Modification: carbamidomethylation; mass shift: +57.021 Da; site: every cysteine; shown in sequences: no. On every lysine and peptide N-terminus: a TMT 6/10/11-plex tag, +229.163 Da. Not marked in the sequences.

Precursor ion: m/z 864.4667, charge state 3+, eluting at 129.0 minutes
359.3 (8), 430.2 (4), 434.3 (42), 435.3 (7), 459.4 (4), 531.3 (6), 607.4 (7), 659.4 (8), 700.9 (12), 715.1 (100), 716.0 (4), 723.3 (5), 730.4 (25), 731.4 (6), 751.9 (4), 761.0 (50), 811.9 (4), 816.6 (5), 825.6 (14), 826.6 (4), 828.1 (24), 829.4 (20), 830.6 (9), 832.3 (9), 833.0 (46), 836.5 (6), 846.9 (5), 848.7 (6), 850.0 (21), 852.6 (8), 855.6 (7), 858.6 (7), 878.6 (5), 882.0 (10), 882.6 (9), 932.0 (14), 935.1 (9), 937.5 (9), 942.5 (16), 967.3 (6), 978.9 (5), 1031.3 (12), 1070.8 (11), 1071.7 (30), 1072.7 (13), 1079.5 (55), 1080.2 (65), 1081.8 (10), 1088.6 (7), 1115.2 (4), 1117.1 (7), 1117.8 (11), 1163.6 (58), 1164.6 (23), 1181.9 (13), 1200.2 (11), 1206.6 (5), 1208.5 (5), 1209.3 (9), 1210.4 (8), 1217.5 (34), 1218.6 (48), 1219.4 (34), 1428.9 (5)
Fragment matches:
| m/z | ion |
|---|---|
| 359.3 | b1 |
| 430.2 | b2 |
| 434.3 | y4 |
| 435.3 | y4 M+1 |
| 659.4 | b4 |
| 715.1 | b9++ |
| 723.3 | y7 |
| 730.4 | b5 |
| 731.4 | b5 M+1 |
| 751.9 | y12-H2O++ |
| 761.0 | y12++ |
| 825.6 | y13++ |
| 828.1 | b11++ |
| 829.4 | b6 |
| 830.6 | b6 M+1 |
| 836.5 | y8 |
| 878.6 | b12++ |
| 882.0 | y14++ |
| 932.0 | y15++ |
| 935.1 | b13++ |
| 937.5 | y9 |
| 942.5 | b7 |
| 967.3 | y16++ |
| 1031.3 | y17++ |
| 1070.8 | b16-H2O++ |
| 1071.7 | b8 |
| 1072.7 | b8 M+1 |
| 1079.5 | b16++ |
| 1081.8 | y18++ |
| 1115.2 | b17++ |
| 1117.1 | y19++ |
| 1163.6 | y11 |
| 1164.6 | y11 M+1 |
| 1200.2 | b19-H2O++ |
| 1209.3 | b19++ |
| 1428.9 | b9 |
Match: EATQAVLEKPETLSSDASTR (99%)
Calculated mass: 2590.3856 Da
Explained intensity: 62%
Backbone bonds with an ion: 15 of 19
Protein: Very long-chain specific acyl-CoA dehydrogenase, mitochondrial (Acadvl, P45953)
Protein's organism: Rattus norvegicus
Order not fixed by the main ion series: P10-E11, S14-D16, S18-T19

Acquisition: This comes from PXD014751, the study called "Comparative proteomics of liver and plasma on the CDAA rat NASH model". The sample analysed here came from Rattus norvegicus. Sample details: strain: Han Wistar (RjHan:WI); time: 12 weeks on diet; diet: CDAA and CSAA animals mixed in one TMT plex. Proteins were cut into peptides with trypsin. Spectra were acquired by CID fragmentation; the instrument was Orbitrap Fusion Lumos. Low-resolution MS/MS; allow 0.5 m/z on fragment masses.